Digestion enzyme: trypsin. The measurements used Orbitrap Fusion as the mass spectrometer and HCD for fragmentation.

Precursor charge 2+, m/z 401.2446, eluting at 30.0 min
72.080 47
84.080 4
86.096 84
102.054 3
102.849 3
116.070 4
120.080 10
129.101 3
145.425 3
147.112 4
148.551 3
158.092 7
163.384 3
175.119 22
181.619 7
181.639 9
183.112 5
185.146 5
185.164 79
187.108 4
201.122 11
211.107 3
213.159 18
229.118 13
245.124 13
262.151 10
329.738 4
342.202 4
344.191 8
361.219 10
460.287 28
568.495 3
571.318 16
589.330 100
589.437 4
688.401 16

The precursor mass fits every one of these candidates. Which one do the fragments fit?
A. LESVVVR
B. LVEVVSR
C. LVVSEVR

Answer: B
In terms of matched b and y ions, the counts are 2 for A, 8 for B and 4 for C.

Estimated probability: 0.99
Annotation:
V immonium 72.08
L/I immonium 86.10
E immonium 102.05
y1-NH3 158.09
y1 175.12
a2 185.16
int(VS) 187.11
int(VE-CO) 201.12
int(VE-H2O) 211.11
b2 213.16
int(VE) 229.12
y2-NH3 245.12
y2 262.15
b3 342.20
y3-NH3 344.19
y3 361.22
y4 460.29
y5-H2O 571.32
y5 589.33
y6 688.40